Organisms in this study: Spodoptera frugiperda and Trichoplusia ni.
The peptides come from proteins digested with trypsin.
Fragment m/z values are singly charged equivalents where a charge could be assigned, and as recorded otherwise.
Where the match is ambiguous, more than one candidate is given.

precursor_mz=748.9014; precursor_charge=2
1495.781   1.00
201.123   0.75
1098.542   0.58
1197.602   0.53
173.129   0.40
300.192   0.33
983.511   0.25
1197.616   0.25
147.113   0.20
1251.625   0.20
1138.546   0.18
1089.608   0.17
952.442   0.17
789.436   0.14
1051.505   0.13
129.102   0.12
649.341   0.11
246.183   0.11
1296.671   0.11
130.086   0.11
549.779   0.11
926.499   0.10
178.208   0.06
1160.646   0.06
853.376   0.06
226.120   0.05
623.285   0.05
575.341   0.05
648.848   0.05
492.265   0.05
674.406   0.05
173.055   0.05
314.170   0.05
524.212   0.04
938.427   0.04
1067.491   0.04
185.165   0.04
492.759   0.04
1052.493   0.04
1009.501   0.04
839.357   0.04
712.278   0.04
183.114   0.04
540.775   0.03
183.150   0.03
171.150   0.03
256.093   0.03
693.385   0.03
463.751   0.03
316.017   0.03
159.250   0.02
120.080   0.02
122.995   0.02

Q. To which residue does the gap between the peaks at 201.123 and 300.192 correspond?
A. For a gap of 99.069, the match is valine (V), with residue mass 99.068.

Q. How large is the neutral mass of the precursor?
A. Multiplying (m/z − 1.00728) by 2 gives a neutral mass of 1495.788 Da.

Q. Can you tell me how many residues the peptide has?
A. 14 amino acid residues.

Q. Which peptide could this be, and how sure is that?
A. SLVVDGHDVSELVK (confidence 0.99)

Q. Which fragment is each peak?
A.
- 201.123: b2
- 1098.542: y10
- 173.129: a2
- 300.192: b3
- 983.511: y9
- 1197.616: y11
- 147.113: y1
- 1251.625: b12
- 1138.546: b11
- 789.436: y7
- 129.102: y1-18
- 246.183: y2
- 1296.671: y12
- 130.086: y1-17
- 549.779: y10(2+)
- 926.499: y8
- 575.341: y5
- 648.848: y12(2+)
- 492.265: y9(2+)
- 674.406: y6
- 173.055: internal DG
- 314.170: internal VVD
- 1009.501: b10
- 183.114: b2-18
- 540.775: y10-18(2+)
- 463.751: y8(2+)

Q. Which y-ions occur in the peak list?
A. y1, y2, y5, y6, y7, y8, y9, y10, y11 and y12.

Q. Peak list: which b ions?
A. b2, b3, b10, b11 and b12.